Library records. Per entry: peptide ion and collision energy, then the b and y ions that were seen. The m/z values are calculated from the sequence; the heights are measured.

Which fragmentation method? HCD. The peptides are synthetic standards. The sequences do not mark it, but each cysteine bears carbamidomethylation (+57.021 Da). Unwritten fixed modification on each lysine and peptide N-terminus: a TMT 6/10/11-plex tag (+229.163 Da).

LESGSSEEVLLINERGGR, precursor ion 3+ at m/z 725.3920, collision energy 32
175.119   24 (y1)
223.135   100 (y4(2+))
232.140   2 (y2)
287.656   7 (y5(2+))
289.162   22 (y3)
343.254   39 (b1)
344.678   6 (y6(2+))
401.220   9 (y7(2+))
445.263   7 (y4)
457.762   13 (y8(2+))
472.297   30 (b2)
514.304   14 (y9(2+))
559.329   6 (b3)
563.838   46 (y10(2+))
616.350   7 (b4)
628.359   32 (y11(2+))
688.349   17 (y6)
692.881   10 (y12(2+))
703.382   22 (b5)
736.397   5 (y13(2+))
779.913   5 (y14(2+))
790.414   16 (b6)
801.433   14 (y7)
808.424   10 (y15(2+))
851.940   33 (y16(2+))
914.517   10 (y8)
916.461   30 (y17(2+))
919.457   22 (b7)
943.507   7 (b15(2+))
1000.529   24 (b17(2+))
1027.601   5 (y9)
1048.500   47 (b8)
1147.568   18 (b9)
1373.736   4 (b11)

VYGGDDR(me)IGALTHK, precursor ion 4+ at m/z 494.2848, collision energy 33
257.171   98 (y2(2+))
307.695   24 (y3(2+))
329.239   11 (b1)
364.237   1 (y4(2+))
376.276   92 (y1)
380.247   13 (y8(3+))
399.755   1 (y5(2+))
418.589   100 (y9(3+))
428.266   4 (y6(2+))
484.808   7 (y7(2+))
492.302   6 (b2)
494.946   5 (y12(3+))
503.761   5 (b7(2+))
513.335   57 (y2)
533.621   4 (b13(3+))
549.300   8 (y13(3+))
569.867   1 (y8(2+))
588.814   12 (b9(2+))
606.345   8 (b4)
614.382   13 (y3)
624.333   60 (b10(2+))
627.380   2 (y9(2+))
680.875   54 (b11(2+))
713.404   2 (y11(2+))
721.372   55 (b5)
731.399   45 (b12(2+))
741.915   6 (y12(2+))
799.928   2 (b13(2+))
823.447   10 (y13(2+))
836.399   6 (b6)

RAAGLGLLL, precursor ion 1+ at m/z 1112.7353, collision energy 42
245.186   11 (y2)
358.270   6 (y3)
386.271   100 (b1)
415.292   23 (y4)
457.308   17 (b2)
528.346   17 (b3)
585.367   22 (b4)
656.434   9 (y7)
698.451   8 (b5)
727.471   8 (y8)
755.473   21 (b6)
868.557   12 (b7)
981.641   7 (b8)

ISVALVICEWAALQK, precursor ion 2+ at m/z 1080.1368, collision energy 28
343.254   36 (b1)
376.276   44 (y1)
430.286   22 (b2)
504.334   39 (y2)
529.355   38 (b3)
600.392   57 (b4)
617.418   33 (y3)
688.456   36 (y4)
713.476   73 (b5)
759.493   30 (y5)
812.544   100 (b6)
925.628   57 (b7)
945.572   34 (y6)
1074.615   18 (y7)
1085.659   14 (b8)
1214.702   29 (b9)
1234.645   67 (y8)
1347.729   79 (y9)
1400.781   16 (b10)
1446.798   44 (y10)
1471.818   22 (b11)
1542.855   20 (b12)
1559.882   25 (y11)
1630.919   29 (y12)
1655.939   13 (b13)
1729.987   6 (y13)
1783.998   13 (b14)
1817.019   22 (y14)

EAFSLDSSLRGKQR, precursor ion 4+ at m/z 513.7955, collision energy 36
175.119   15 (y1)
303.178   2 (y2)
358.563   2 (y7(3+))
359.213   8 (b1)
387.574   100 (y8(3+))
425.916   1 (y9(3+))
430.250   19 (b2)
463.611   2 (y10(3+))
492.621   2 (y11(3+))
537.341   2 (y7(2+))
541.644   3 (y12(3+))
565.323   5 (y13(3+))
577.318   16 (b3)
580.857   12 (y8(2+))
626.688   9 (b13(3+))
638.370   16 (y9(2+))
664.350   23 (b4)
694.912   7 (y10(2+))
738.428   9 (y11(2+))
777.434   2 (b5)
811.962   4 (y12(2+))
847.481   5 (y13(2+))
892.461   18 (b6)

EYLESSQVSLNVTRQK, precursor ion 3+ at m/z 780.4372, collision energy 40
330.721   3 (y3(2+))
359.213   100 (b1)
376.276   68 (y1)
381.245   4 (y4(2+))
430.779   5 (y5(2+))
487.801   6 (y6(2+))
504.334   36 (y2)
522.276   83 (b2)
544.343   5 (y7(2+))
587.859   12 (y8(2+))
635.360   65 (b3)
637.393   8 (y9(2+))
660.435   7 (y3)
701.422   8 (y10(2+))
744.938   9 (y11(2+))
761.483   15 (y4)
764.403   84 (b4)
788.454   31 (y12(2+))
851.435   41 (b5)
852.976   23 (y13(2+))
860.552   9 (y5)
909.518   18 (y14(2+))
918.489   7 (b14(2+))
938.467   28 (b6)
974.594   23 (y6)
982.518   7 (b15(2+))
991.049   19 (y15(2+))
1066.525   43 (b7)
1087.678   14 (y7)
1165.594   18 (b8)
1174.711   56 (y8)
1252.626   11 (b9)
1273.779   24 (y9)
1365.710   3 (b10)
1401.838   19 (y10)
1479.753   2 (b11)
1488.870   10 (y11)
1575.902   14 (y12)
1704.944   12 (y13)
1818.028   3 (y14)

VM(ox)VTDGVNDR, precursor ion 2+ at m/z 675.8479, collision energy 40
175.119   63 (y1)
290.146   5 (y2)
329.239   37 (b1)
404.189   4 (y3)
476.274   6 (b2)
560.279   100 (y5)
575.342   4 (b3)
675.306   10 (y6)
776.353   7 (y7)
791.417   4 (b5)
848.439   5 (b6)
875.422   8 (y8)
1061.550   2 (b8)

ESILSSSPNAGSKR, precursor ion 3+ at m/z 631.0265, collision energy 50
175.119   43 (y1)
359.213   50 (b1)
446.245   100 (b2)
479.785   3 (y7(2+))
559.329   76 (b3)
672.413   30 (b4)
676.430   5 (y4)
747.467   6 (y5)
759.445   15 (b5)
846.477   6 (b6)
861.510   4 (y6)
958.563   9 (y7)
1045.595   5 (y8)
1132.627   5 (y9)
1219.659   7 (y10)
1332.743   3 (y11)

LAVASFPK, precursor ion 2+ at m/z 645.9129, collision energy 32
343.254   50 (b1)
376.276   21 (y1)
414.291   52 (b2)
473.328   100 (y2)
513.360   50 (b3)
584.397   32 (b4)
620.397   18 (y3)
671.429   28 (b5)
707.429   32 (y4)
778.466   42 (y5)
818.497   25 (b6)
877.534   21 (y6)
915.550   2 (b7)
948.572   30 (y7)